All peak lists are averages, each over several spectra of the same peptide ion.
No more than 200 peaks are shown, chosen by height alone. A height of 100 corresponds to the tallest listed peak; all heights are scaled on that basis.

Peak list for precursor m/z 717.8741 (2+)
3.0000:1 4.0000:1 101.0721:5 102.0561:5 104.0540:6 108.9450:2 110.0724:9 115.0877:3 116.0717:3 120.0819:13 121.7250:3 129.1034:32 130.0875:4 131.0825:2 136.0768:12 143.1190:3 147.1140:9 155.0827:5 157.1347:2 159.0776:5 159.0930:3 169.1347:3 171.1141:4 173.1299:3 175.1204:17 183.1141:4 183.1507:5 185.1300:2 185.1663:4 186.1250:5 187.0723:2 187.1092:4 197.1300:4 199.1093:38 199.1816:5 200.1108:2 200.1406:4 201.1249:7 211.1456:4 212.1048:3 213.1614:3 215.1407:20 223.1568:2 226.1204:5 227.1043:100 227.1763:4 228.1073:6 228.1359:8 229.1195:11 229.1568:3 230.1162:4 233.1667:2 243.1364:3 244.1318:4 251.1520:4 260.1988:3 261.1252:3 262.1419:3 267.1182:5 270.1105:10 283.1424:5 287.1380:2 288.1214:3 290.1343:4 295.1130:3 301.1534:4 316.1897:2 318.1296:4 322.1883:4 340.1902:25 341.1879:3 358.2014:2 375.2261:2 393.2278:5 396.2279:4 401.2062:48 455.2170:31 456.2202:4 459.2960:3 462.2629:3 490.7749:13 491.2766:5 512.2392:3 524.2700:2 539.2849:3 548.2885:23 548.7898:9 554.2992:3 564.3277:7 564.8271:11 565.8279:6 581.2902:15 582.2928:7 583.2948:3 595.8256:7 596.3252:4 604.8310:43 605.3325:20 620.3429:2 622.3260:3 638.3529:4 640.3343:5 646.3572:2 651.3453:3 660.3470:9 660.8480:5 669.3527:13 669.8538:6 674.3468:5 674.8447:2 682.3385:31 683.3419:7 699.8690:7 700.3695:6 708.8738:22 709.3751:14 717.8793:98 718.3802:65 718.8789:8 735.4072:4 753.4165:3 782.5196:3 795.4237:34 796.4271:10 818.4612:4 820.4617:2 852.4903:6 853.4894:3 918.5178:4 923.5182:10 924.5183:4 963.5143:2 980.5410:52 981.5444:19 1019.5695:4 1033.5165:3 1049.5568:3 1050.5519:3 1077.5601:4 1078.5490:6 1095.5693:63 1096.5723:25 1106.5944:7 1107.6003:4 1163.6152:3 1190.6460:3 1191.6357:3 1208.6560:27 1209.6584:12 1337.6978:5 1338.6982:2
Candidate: PELN(deam)GKLTGMAFR
P(correct): 99%
Next best: none in contention
Molecular formula: C63H103N17O19S
Monoisotopic mass: 1433.7337 Da
Explained intensity: 73%
Bonds covered: 12 of 12
Order not shown by the fragments: none
Peaks accounted for:
b2: 227.1043
precursor^2: 717.8793
precursor^2 13C: 718.3802
y10: 1095.5693
y9: 980.5410
y11^2: 604.8310
a2: 199.1093
y7: 795.4237
b4: 455.2170
y6: 682.3385
y11: 1208.6560
y10 13C: 1096.5723
b3: 340.1902
y10^2: 548.2885
precursor-H2O^2: 708.8738
int LT: 215.1407
y11^2 13C: 605.3325
y9 13C: 981.5444
y1: 175.1204
y5: 581.2902
precursor-H2O^2 13C: 709.3751
y9^2: 490.7749
y12^2: 669.3527
Imm-F: 120.0819
y11 13C: 1209.6584
int LN(deam): 229.1195
y8: 923.5182
y7 13C: 796.4271
y12-H2O^2: 660.3470
y10^2 13C: 548.7898
precursor^2 13C2: 718.8789
y6 13C: 683.3419
int LN(deam)-CO: 201.1249
y5 13C: 582.2928
y11-H2O^2: 595.8256
b2 13C: 228.1073
y12^2 13C: 669.8538
y10-NH3: 1078.5490
Imm-M: 104.0540
b6: 640.3343
int TG: 159.0776
y12: 1337.6978
Imm-E: 102.0561
int GK: 186.1250
y9^2 13C: 491.2766
y3: 393.2278
y12-H2O^2 13C: 660.8480
y10-H2O: 1077.5601
b4 13C: 456.2202
int LT-H2O: 197.1300
y2: 322.1883
b7-H2O: 735.4072
y11-H2O^2 13C: 596.3252
y8 13C: 924.5183
int N(deam)GK: 301.1534
b3 13C: 341.1879
b7: 753.4165
b5: 512.2392
int EL: 243.1364
y11-H2O: 1190.6460
y10-H2O^2: 539.2849
y8^2: 462.2629
y11-H2O 13C: 1191.6357
b6-H2O: 622.3260
y5 13C2: 583.2948
y12 13C: 1338.6982
y4: 524.2700
int TG-CO: 131.0825
y9-NH3: 963.5143
a2 13C: 200.1108

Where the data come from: Species sampled: Escherichia coli. Frag. method: HCD.